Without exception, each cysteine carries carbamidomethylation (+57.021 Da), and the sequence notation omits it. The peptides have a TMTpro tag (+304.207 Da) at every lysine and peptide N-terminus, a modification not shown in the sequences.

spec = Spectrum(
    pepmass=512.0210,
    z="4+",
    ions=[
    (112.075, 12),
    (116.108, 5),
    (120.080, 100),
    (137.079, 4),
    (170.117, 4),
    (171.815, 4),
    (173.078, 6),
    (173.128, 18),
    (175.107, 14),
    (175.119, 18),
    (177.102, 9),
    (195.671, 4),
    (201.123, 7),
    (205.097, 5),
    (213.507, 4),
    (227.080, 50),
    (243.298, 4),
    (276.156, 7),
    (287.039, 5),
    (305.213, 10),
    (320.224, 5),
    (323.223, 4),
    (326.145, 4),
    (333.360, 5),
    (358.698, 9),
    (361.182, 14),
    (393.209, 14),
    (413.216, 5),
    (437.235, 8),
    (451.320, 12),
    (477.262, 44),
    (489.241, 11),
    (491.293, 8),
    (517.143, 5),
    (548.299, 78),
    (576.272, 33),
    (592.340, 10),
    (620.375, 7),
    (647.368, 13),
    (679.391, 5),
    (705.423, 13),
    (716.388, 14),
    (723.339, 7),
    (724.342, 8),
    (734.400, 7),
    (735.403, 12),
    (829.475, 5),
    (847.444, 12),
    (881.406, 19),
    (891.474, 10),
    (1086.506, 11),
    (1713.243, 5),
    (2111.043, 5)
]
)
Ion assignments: [(175.12, "y1 +R"), (361.18, "y3 +GE"), (489.24, "y4 +Q"), (576.27, "y5 +S"), (723.34, "y6 +F"), (881.41, "y8 +GT"), (477.26, "b2 +GD"), (548.30, "b3 +A"), (647.37, "b4 +V"), (734.40, "b5 +S"), (716.39, "b5-H2O"), (829.48, "b6-H2O"), (173.13, "internal-SL-CO"), (177.10, "internal-GF-CO"), (201.12, "internal-SL"), (205.10, "internal-GF"), (120.08, "imm(F)"), (305.21, "tag ion")]
Ranking:
1) GDAVSLIGFGTFSQGER - 0.99
Mods: only the fixed ones; Formula: C84[13C]7H142N22[15N]2O29; Explained intensity: 58%; Bonds covered: 10 of 16; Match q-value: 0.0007; Neutral mass: 2044.055 Da

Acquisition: The proteins underwent trypsin digestion. Instrument = Orbitrap Exploris 480. Multiply charged fragments may be listed at their singly charged m/z, since the data were charge-deconvoluted.